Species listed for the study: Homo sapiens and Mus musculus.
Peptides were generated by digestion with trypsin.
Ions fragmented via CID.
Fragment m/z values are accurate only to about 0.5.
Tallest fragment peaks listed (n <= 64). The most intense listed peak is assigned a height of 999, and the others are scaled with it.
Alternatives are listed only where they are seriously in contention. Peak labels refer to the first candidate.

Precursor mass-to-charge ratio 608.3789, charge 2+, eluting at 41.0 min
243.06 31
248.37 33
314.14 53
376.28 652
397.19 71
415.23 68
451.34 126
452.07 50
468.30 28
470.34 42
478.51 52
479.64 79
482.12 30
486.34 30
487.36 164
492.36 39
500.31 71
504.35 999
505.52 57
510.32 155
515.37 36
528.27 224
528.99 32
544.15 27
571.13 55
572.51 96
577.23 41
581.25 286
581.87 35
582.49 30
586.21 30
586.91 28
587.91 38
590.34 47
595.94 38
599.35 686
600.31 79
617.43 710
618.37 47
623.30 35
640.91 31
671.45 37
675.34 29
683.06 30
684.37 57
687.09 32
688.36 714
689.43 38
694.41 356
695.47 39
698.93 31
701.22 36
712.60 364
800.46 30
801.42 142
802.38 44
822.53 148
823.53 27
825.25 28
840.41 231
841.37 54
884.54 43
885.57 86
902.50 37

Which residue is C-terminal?
K = lysine.

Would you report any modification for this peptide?
Yes, it is modified: a TMT 6/10/11-plex tag on K9.

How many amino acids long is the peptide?
Its length is 9 residues.

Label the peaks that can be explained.
b2 (243.06), b3 (314.14), y1 (376.28), b4-H2O (397.19), b4 (415.23), y2-H2O (486.34), y2-NH3 or y7²⁺ (487.36), a5 (500.31), y2 (504.35), y2 M+1 (505.52), b5-H2O (510.32), b5 (528.27), b6-H2O (581.25), y3 (617.43), y3 M+1 (618.37), y4-NH3 (671.45), y4 (688.36), y4 M+1 (689.43), b7-H2O (694.41), b7-H2O M+1 (695.47), b7 (712.60), y5 (801.42), y5 M+1 (802.38), b8-H2O (822.53), b8 (840.41), b8 M+1 (841.37), y6-H2O (884.54), y6-NH3 (885.57), y6 (902.50)

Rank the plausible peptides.
LEATLALQK(tmt) - 99%

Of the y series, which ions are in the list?
y1, y2, y3, y4, y5 and y6.

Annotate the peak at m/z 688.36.
At m/z 688.36: y4, corresponding to the last 4 residues (ALQK), charge 1+.

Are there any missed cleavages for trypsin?
No missed sites.